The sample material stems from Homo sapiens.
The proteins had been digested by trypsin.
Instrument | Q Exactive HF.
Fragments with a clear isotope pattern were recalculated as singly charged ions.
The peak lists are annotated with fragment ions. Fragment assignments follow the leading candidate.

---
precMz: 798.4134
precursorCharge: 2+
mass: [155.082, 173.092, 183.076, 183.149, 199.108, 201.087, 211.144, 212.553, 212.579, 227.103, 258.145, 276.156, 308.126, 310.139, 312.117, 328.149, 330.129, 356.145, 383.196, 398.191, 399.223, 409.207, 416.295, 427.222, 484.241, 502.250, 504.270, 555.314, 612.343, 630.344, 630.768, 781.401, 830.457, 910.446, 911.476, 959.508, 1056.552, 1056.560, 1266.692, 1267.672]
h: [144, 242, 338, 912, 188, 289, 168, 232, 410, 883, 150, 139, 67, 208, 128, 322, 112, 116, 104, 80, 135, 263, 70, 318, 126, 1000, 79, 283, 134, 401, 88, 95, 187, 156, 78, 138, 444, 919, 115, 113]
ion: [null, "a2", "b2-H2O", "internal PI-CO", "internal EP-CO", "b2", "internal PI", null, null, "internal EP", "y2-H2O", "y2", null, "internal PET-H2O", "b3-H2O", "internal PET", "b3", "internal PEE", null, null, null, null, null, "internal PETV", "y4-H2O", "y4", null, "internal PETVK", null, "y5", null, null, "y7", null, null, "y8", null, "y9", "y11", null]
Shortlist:
* EAEPIPETVKPEEK (almost certain)
Chemical formula: C70H114N16O26
Calculated monoisotopic mass: 1594.8090 Da
Error: +2.0 ppm
Intensity explained: 74%
Protein match: Mediator of RNA polymerase II transcription subunit 6 (MED6, O75586)
Position in protein: 210-223
Species: Homo sapiens
Neutral mass: 1594.812 Da